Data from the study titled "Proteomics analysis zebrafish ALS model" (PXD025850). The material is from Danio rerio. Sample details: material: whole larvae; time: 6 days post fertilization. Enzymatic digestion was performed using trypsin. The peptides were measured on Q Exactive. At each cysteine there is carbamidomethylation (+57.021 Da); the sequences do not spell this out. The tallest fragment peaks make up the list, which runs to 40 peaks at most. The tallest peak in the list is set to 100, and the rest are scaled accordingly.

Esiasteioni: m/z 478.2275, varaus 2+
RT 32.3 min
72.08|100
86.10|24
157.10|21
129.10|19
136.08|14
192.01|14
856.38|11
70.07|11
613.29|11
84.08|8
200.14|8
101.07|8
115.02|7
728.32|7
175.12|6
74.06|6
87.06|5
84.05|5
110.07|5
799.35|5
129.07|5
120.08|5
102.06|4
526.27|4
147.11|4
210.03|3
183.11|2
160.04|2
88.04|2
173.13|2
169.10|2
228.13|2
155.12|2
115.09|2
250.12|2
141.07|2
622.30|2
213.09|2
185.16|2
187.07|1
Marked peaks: y1+ +R = 175.12, y5+ = 613.29, y6+ +D = 728.32, y7+ +A = 799.35, y8+ +G = 856.38, b2+ +VG = 157.10, b3+ +A = 228.13, a2+ = 129.10, a3+ = 200.14, GA-CO internal = 101.07, GA internal = 129.07, AD internal = 187.07, imm(V) = 72.08, imm(T) = 74.06, imm(D) = 88.04, imm(Y) = 136.08
Sequence: VGADSTSYR (99%)
Theoretical neutral mass: 954.4407 Da
Mass error: -0.2 ppm
Cleavages seen: 5 of 8
Neutral mass: 954.440 Da